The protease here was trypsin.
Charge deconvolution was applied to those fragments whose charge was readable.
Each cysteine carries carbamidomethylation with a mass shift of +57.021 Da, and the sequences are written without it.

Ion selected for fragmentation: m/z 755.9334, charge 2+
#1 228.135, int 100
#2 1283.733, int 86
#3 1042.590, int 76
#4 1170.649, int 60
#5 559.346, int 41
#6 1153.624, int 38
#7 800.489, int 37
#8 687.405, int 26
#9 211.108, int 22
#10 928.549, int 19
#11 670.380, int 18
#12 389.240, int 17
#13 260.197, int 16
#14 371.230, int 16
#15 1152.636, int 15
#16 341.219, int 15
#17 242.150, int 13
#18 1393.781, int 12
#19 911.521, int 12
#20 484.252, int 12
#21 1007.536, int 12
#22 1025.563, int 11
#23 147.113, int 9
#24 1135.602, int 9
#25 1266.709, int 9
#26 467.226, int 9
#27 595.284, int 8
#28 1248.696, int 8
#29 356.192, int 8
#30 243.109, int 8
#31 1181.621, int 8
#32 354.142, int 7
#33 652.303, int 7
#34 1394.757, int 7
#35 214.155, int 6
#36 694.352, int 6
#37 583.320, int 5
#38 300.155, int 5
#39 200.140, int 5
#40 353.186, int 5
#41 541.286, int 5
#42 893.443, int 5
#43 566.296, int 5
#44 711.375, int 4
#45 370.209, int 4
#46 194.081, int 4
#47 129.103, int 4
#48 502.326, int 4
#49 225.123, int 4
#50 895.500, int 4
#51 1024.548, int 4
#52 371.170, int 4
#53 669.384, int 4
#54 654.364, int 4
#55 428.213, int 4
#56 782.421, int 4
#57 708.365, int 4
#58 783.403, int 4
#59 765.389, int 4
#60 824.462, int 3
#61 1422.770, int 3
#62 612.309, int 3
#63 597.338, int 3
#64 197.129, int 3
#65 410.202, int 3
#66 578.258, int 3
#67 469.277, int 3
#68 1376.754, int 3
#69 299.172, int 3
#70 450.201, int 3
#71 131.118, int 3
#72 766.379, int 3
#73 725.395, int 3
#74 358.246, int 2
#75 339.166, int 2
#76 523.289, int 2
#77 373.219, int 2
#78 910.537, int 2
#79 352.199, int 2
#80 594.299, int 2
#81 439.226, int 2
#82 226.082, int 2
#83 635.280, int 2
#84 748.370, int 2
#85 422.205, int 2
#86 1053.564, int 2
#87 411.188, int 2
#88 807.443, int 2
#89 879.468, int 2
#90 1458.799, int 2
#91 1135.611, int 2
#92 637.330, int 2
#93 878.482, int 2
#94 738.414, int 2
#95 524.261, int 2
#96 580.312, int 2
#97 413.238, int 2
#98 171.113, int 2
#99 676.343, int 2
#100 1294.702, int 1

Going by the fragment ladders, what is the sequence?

Precursor m/z 755.9334, charge 2+, neutral mass 1509.852 Da.

The y ladder begins at 19.018 (water plus a proton) and is read from the C-terminus:
y1 147.113: +128.095 = K
y2 260.197: +113.084 = L/I
y3 389.240: +129.043 = E
y4 502.326: +113.086 = L/I
y5 559.346: +57.020 = G
y6 687.405: +128.059 = Q
y7 800.489: +113.084 = L/I
y8 928.549: +128.060 = Q
y9 1042.590: +114.041 = N
y10 1170.649: +128.059 = Q
y11 1283.733: +113.084 = L/I
The last y ion falls 227.13 short of MH+, which corresponds to a gap (could be A + R, or L/I + N, or Q + V, in either order)

The b series is read from the N-terminus and starts from a proton (1.007):
b2 228.135: +227.128 = a gap (could be A + R, or L/I + N, or Q + V, in either order)
b3 341.219: +113.084 = L/I
b4 469.277: +128.058 = Q
b5 583.320: +114.043 = N
b6 711.375: +128.055 = Q
b7 824.462: +113.087 = L/I

These singly charged ions give only part of the sequence: [227.128 Da]LQNQLQGLELK. Leu and Ile weigh the same, so both are written L.

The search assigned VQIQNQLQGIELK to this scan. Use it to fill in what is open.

The gap of 227.128 is VQ, calculated 227.127.
Its calculated mass is 1509.851 Da, and the precursor gives 1509.852.

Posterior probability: 0.99
Explained peaks: y1-H2O 129.10, y1 147.11, GI internal 171.11, a2 200.14, b2-NH3 211.11, QI-CO internal 214.16, b2 228.14, QI internal 242.15, QN internal 243.11, y2 260.20, LQG internal 299.17, GIE internal 300.16, b3 341.22, IQN internal 356.19, QIQ internal 370.21, QNQ internal 371.17, y3-H2O 371.23, y3 389.24, GIEL internal 413.24, QGIE internal 428.21, b4 469.28, QIQN internal 484.25, y4 502.33, y5 559.35, b5-NH3 566.30, b5 583.32, y6-NH3 670.38, y6 687.41, b6-NH3 694.35, b6 711.38, y7 800.49, b7-NH3 807.44, b7 824.46, y8-H2O 910.54, y8-NH3 911.52, y8 928.55, y9-NH3 1025.56, y9 1042.59, y10-H2O 1152.64, y10-NH3 1153.62, y10 1170.65, y11-NH3 1266.71, y11 1283.73, y12-H2O 1393.78, y12-NH3 1394.76